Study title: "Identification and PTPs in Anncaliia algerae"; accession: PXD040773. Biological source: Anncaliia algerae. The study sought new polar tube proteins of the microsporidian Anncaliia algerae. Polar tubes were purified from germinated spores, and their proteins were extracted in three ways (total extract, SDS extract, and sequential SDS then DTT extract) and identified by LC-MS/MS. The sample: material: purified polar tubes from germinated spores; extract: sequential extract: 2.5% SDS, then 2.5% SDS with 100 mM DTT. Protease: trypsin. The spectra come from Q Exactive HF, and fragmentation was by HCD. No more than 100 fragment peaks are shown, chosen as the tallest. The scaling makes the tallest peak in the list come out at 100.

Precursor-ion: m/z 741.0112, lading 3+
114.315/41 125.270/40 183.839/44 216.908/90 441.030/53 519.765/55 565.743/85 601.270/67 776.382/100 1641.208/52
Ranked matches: {"SHRDESSPYAAMLAATDAAEK": "60%"}
Neutral mass: 2220.012 Da
What each peak is: b10²⁺ at 565.743 | b11²⁺ at 601.270 | y8 at 776.382